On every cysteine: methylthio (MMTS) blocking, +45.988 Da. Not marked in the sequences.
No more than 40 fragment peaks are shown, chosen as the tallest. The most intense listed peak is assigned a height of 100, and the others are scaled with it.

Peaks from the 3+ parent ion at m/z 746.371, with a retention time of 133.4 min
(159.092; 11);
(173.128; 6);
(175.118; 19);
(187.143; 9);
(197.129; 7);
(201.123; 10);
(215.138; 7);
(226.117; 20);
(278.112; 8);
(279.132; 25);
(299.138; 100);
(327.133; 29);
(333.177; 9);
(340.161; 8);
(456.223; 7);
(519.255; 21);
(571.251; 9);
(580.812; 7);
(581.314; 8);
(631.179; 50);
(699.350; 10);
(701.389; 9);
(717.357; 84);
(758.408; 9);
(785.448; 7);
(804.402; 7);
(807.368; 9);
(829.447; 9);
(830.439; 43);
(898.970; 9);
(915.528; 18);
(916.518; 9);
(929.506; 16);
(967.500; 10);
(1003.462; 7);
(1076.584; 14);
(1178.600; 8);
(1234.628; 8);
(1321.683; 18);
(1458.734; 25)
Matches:
1. YYNPQIHSSAFVLPTWADK, 0.99
Chemical formula: C106H149N25O29; Calculated mass: 2236.0953 Da; Protein: Spermine synthase SPE4 (SPE4, Q12455); Taxon: Saccharomyces cerevisiae; Precursor neutral mass: 2236.091 Da; Residues the ladder does not order: P4-I6, S9-A10, P14-T15, A17-K19
Labelled peaks: 333.177 (y3); 519.255 (y4); 717.357 (y6); 830.439 (y7); 929.506 (y8); 1076.584 (y9); 1321.683 (y12); 1458.734 (y13); 898.970 (y16^2); 327.133 (b2); 1003.462 (b8); 699.350 (y6-18); 299.138 (a2); 226.117 (internal PQ); 278.112 (internal YN); 340.161 (internal NPQ); 456.223 (internal PTWA); 571.251 (internal PTWAD); 159.092 (immonium W)

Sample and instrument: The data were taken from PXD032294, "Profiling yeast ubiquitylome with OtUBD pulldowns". Taxon: Saccharomyces cerevisiae. Cleaved with trypsin. Acquisition instrument: Q Exactive.